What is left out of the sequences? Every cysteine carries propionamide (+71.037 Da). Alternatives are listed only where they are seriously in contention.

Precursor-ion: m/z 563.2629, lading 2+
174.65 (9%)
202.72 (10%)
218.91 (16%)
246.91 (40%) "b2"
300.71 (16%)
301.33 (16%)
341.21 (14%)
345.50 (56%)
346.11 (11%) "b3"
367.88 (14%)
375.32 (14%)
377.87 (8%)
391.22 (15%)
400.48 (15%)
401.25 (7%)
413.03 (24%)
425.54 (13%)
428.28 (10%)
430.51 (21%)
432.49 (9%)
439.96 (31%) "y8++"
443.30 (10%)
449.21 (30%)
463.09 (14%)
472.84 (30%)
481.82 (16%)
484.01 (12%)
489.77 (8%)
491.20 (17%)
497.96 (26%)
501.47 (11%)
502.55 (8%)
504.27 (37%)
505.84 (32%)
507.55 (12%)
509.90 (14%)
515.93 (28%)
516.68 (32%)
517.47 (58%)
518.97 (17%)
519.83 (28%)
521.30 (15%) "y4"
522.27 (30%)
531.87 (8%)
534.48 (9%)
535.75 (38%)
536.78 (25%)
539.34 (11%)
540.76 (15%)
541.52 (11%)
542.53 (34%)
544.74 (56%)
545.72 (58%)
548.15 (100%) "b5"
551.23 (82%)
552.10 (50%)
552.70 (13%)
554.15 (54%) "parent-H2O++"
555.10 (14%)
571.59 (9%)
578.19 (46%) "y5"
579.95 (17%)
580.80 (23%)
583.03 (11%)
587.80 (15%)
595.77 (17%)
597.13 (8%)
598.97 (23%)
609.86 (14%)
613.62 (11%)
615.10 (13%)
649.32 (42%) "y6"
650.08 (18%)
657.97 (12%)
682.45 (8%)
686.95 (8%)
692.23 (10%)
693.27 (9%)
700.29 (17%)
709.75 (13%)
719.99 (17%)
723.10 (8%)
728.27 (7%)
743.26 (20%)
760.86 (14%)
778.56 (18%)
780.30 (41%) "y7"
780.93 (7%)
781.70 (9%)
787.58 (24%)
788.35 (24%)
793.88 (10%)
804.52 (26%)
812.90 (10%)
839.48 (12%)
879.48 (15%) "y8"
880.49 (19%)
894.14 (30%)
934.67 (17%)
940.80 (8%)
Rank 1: FVVMAGCDGR
Chance of being right: 0.99
Mods: only the fixed ones; Monoisotopic mass: 1124.5107 Da; Bonds covered: 5 of 9; Protein: Hydroxylamine reductase (hcp, A0ABQ0E562); Taxon: Desulfovibrio falkowii; Order not shown by the fragments: F1-V2, C7-R10

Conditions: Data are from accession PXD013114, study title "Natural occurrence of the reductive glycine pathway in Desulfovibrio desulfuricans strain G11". In terms of species, the sample is from Desulfovibrio falkowii. Proteolysis: trypsin. Tandem mass spectra were obtained on LTQ Orbitrap by means of CID fragmentation. Fragment masses are of low resolution, good to about 0.5 m/z.